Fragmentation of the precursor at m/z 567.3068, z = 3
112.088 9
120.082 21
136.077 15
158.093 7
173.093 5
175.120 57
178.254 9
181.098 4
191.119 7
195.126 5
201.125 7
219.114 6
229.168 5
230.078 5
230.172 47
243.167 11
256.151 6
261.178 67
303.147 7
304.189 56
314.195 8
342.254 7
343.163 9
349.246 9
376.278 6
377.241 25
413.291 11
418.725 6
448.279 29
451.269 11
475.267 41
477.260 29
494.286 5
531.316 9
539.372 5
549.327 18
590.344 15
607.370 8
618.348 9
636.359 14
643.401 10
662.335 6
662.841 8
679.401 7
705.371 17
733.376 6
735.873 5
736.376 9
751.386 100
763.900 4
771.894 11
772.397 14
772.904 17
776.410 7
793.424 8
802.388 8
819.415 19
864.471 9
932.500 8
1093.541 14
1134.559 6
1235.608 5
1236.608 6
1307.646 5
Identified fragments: 175.12 (y1+); 494.29 (y3+); 607.37 (y4+); 304.19 (y4++); 418.73 (y6++); 475.27 (y7++); 662.34 (y11++); 377.24 (b1+); 448.28 (b2+); 549.33 (b3+); 636.36 (b4+); 751.39 (b5+); 864.47 (b6+); 1093.54 (b8+); 158.09 (y1-NH3+); 314.20 (y2-NH3+); 477.26 (y3-NH3+); 590.34 (y4-NH3+); 705.37 (y5-NH3+); 819.42 (y6-NH3+); 932.50 (y7-NH3+); 1134.56 (y9-NH3+); 1235.61 (y10-NH3+); 531.32 (b3-H2O+); 618.35 (b4-H2O+); 733.38 (b5-H2O+); 349.25 (a1+); 173.09 (internal AT); 230.08 (internal ND); 343.16 (internal DLN); 112.09 (imm. R-NH3); 120.08 (imm. F); 136.08 (imm. Y); 230.17 (intact tag); 662.84 (y11++ iso1); 1236.61 (y10-NH3+ iso1)
Peptide: [TMT6plex]-FATSDLNDLYRR, probability 0.99
Modified residues: a TMT 6/10/11-plex tag on the N-terminus | Theoretical neutral mass: 1698.8892 Da | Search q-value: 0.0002 | Order taken from the database: N7-D8, Y10-R11

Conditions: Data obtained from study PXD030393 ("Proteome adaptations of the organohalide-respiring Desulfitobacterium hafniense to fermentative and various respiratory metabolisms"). Sample from Desulfitobacterium hafniense DCB-2. Conditions of this sample: strain: DCB-2; material: cells; extract: OFF-Gel peptide fraction; fraction: 07. Digested with trypsin. Data were collected with HCD fragmentation on Orbitrap Fusion Lumos.